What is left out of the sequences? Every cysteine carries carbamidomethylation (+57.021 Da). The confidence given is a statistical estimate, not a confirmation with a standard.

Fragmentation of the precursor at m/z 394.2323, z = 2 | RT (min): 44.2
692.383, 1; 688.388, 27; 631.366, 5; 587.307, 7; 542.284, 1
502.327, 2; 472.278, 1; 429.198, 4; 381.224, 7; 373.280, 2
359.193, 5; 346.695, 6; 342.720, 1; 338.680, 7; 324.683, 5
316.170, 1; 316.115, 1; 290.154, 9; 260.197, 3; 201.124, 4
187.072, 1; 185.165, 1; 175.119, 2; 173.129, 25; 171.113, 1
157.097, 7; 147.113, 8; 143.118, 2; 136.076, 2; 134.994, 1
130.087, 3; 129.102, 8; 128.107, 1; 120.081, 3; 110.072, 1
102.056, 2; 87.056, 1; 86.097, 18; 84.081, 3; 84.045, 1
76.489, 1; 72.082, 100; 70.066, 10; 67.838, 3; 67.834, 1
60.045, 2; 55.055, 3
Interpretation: VGEELLK (fair); or VGEELIK (speculative)
The sequence fits with Ile and with Leu.
Precursor neutral mass: 786.450 Da
What each peak is (best match): {"72.082": "imm. V", "84.045": "imm. E-H2O", "84.081": "imm. K-NH3", "86.097": "imm. L/I", "102.056": "imm. E", "129.102": "a(2)", "130.087": "y(1)-NH3", "147.113": "y(1)", "157.097": "b(2)", "187.072": "int(GE)", "260.197": "y(2)", "316.115": "int(GEE)", "373.280": "y(3)", "429.198": "int(GEEL)", "502.327": "y(4)", "631.366": "y(5)", "688.388": "y(6)"}

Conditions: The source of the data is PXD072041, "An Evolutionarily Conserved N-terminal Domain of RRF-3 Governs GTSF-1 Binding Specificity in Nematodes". The study's record names Caenorhabditis briggsae and Pristionchus pacificus. Sample details: material: whole animals (gravid adults); genotype: wild type; treatment: IgG control (rabbit IgG); time: adult; extract: immunoprecipitation. Enzyme: trypsin. Spectra from Q Exactive Plus, fragmentation method HCD.